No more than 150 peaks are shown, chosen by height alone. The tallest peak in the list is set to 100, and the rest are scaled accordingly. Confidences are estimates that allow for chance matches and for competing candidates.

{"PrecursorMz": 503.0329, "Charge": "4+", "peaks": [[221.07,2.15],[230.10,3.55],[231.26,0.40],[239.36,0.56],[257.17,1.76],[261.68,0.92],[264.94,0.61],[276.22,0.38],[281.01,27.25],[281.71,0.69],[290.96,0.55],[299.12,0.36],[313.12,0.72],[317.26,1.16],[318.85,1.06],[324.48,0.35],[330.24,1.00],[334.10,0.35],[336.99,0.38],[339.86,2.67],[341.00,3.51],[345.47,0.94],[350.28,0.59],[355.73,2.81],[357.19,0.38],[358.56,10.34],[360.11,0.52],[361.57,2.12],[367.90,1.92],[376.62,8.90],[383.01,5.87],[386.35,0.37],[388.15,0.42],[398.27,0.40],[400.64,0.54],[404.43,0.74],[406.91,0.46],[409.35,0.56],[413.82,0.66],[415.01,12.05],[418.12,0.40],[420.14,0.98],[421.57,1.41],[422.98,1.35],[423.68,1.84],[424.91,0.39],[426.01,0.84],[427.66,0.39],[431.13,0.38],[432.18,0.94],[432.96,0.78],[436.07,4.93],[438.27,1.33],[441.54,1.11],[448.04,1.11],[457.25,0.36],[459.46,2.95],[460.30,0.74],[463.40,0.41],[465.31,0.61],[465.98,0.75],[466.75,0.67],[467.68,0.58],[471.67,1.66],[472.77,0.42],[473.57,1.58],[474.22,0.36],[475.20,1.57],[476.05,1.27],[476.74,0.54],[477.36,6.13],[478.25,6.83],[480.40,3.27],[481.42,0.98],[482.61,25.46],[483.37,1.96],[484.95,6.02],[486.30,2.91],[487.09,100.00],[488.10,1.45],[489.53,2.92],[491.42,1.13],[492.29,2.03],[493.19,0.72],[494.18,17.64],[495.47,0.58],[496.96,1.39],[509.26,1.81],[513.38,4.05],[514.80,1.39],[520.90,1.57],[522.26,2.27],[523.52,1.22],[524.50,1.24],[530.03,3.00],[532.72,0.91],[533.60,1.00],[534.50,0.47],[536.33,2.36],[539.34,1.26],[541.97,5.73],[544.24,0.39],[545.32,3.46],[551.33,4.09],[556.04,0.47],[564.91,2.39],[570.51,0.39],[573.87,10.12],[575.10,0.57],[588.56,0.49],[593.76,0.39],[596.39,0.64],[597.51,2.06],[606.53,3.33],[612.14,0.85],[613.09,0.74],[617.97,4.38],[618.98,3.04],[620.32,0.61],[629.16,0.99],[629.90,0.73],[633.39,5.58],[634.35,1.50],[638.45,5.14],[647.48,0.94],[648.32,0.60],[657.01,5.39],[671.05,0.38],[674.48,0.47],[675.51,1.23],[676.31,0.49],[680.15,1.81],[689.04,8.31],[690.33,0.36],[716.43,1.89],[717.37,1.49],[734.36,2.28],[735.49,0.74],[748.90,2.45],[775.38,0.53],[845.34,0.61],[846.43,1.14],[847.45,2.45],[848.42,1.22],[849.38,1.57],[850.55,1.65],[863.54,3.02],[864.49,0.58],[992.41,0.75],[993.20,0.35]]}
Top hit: (+229.16)-QFQTEEM(+15.99)K(+229.16)HK(+229.16) [confident, 99%]
Modified residues: a TMT 6/10/11-plex tag on the N-terminus, oxidation on M7, a TMT 6/10/11-plex tag on K8 and a TMT 6/10/11-plex tag on K10; Formula: C80[13C]12H148N19[15N]3O25S; Share of listed intensity explained: 15%; Bonds covered: 5 of 9; Source protein: Importin subunit beta-4 (KAP123, P40069); Species: Saccharomyces cerevisiae; Observed mass: 2008.102 Da; Order not shown by the fragments: Q1-Q3, E6-K8
Peak identities: 358.56 [b1 or y1-H2O], 376.62 [y1], 477.36 [a2], 513.38 [y2], 573.87 [y5++], 633.39 [b3], 634.35 [b3 isotope], 638.45 [y6++], 689.04 [y7++], 863.54 [b5], 864.49 [b5 isotope]

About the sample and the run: The biological source of the sample is Saccharomyces cerevisiae. Sample conditions: run type: fraction series; method: TMT 2-plex, multinotch SPS-MS3, Orbitrap Fusion; fraction: fraction 20. Expect fragment mass errors of up to 0.5 m/z.